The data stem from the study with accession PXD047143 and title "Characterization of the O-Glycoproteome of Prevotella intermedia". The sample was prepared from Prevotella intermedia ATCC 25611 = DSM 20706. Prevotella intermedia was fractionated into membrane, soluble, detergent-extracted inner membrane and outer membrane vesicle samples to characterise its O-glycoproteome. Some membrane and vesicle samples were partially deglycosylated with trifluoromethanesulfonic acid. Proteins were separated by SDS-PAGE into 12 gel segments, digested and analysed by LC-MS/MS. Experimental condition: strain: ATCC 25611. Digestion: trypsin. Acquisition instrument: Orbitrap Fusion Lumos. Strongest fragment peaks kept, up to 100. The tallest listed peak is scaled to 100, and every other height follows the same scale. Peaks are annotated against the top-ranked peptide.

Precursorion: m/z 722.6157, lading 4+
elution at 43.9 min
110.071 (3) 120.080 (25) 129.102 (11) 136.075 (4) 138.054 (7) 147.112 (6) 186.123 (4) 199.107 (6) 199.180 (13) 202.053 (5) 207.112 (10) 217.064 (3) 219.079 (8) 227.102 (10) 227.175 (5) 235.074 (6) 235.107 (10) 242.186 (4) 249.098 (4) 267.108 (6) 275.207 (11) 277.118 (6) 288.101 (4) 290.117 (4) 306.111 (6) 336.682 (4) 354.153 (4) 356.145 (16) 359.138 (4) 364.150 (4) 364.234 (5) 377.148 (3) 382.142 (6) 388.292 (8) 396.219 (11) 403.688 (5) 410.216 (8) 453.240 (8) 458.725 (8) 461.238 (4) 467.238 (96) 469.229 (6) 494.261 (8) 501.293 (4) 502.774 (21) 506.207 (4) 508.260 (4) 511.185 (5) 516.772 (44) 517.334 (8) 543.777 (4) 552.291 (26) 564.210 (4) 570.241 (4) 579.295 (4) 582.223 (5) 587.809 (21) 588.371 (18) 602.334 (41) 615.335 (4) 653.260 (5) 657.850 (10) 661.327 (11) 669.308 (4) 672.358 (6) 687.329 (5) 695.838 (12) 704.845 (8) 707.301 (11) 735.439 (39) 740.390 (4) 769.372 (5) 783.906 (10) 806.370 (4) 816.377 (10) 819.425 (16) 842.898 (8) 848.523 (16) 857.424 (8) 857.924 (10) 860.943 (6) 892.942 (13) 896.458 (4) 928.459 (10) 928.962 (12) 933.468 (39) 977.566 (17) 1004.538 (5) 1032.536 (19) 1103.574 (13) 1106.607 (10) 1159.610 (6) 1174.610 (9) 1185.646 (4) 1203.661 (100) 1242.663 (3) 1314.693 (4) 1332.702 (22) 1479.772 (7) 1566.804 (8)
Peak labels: 147.112 (y1 +K), 275.207 (y2 +K), 388.292 (y3 +I), 517.334 (y4 +E), 588.371 (y5 +A), 735.439 (y6 +F), 848.523 (y7 +I), 977.566 (y8 +E), 1106.607 (y9 +E), 1203.661 (y10 +P), 602.334 (y10^2+), 1332.702 (y11 +E), 1479.772 (y12 +F), 740.390 (y12^2+), 1566.804 (y13 +S), 783.906 (y13^2+), 857.424 (y14^2+ +M[Oxidation]), 892.942 (y15^2+ +A), 928.459 (y16^2+ +A), 227.175 (b2 +LI), 364.234 (b3 +H), 501.293 (b4 +H), 615.335 (b5 +N), 672.358 (b6 +G), 336.682 (b6^2+), 819.425 (b7 +F), 410.216 (b7^2+), 933.468 (b8 +N), 467.238 (b8^2+), 1032.536 (b9 +V), 516.772 (b9^2+), 1103.574 (b10 +A), 552.291 (b10^2+), 1174.610 (b11 +A), 587.809 (b11^2+), 661.327 (b12^2+ +M[Oxidation]), 704.845 (b13^2+ +S), 842.898 (b15^2+ +FE), 129.102 (y1-H2O), 1185.646 (y10-H2O), 1314.693 (y11-H2O), 657.850 (y11-H2O^2+), 860.943 (y15-CH4SO^2+), 896.458 (y16-CH4SO^2+), 458.725 (b8-NH3^2+), 508.260 (b9-NH3^2+), 543.777 (b10-NH3^2+), 579.295 (b11-NH3^2+), 695.838 (b13-H2O^2+), 769.372 (b14-H2O^2+), 199.180 (a2), 1004.538 (a9), 199.107 (internal-EP-CO), 207.112 (internal-SF-CO), 217.064 (internal-M[Oxidation]S-H2O), 219.079 (internal-AM[Oxidation]), 227.102 (internal-EP), 235.074 (internal-M[Oxidation]S), 235.107 (internal-SF), 242.186 (internal-IK), 277.118 (internal-FE), 288.101 (internal-AM[Oxidation]S-H2O), 290.117 (internal-AAM[Oxidation]), 306.111 (internal-AM[Oxidation]S), 356.145 (internal-EPE), 364.150 (internal-SFE), 377.148 (internal-AAM[Oxidation]S), 382.142 (internal-M[Oxidation]SF), 461.238 (internal-EIFA), 469.229 (internal-PEEI), 511.185 (internal-M[Oxidation]SFE), 687.329 (internal-PEEIFA), 110.071 (imm(H)), 120.080 (imm(F)), 857.924 (y14^2+ M+1), 928.962 (y16^2+ M+1)
Sequences that fit:
  LIHHNGFNVAAM[Oxidation]SFEPEEIFAEIKK - 99%
PTMs: oxidation on M12 | Matched intensity: 87% | Residues the ladder does not order: none